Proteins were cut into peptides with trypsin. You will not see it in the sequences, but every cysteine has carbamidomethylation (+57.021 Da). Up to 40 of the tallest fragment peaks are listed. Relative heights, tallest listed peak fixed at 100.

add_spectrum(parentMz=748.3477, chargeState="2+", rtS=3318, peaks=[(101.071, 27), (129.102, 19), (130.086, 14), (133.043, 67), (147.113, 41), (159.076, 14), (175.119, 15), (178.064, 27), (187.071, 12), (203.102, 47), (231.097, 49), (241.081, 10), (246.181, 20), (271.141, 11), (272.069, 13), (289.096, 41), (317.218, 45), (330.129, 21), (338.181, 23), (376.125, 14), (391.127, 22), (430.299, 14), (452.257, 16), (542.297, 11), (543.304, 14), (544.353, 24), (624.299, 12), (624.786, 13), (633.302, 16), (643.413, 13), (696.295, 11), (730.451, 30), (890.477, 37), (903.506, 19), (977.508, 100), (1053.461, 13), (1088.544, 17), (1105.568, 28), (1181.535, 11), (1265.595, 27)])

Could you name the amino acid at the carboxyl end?
Lysine [K].

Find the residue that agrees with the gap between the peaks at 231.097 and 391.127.
The separation is 160.030, consistent with cysteine (C) with carbamidomethylation at residue mass 160.031.

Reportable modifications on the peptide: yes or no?
No modification to report.

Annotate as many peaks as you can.
* 101.071 = imm Q
* 129.102 = y1-H2O
* 130.086 = y1-NH3
* 133.043 = imm C(cam)
* 147.113 = y1
* 203.102 = a2
* 231.097 = b2
* 246.181 = y2
* 289.096 = internal CQ
* 317.218 = y3
* 391.127 = b3
* 430.299 = y4
* 624.299 = y11-H2O++
* 624.786 = y11-NH3++
* 633.302 = y11++
* 643.413 = y6
* 730.451 = y7
* 890.477 = y8
* 977.508 = y9
* 1088.544 = y10-NH3
* 1105.568 = y10
* 1265.595 = y11

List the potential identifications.
TECQSCSVNIAVK - 99%

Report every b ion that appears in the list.
b2 and b3.

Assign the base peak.
The signal at m/z 977.508 corresponds to y9, namely the last 9 residues (SCSVNIAVK), charge 1+.

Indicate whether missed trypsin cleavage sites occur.
The peptide contains none.

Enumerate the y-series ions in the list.
y1, y2, y3, y4, y6, y7, y8, y9, y10 and y11.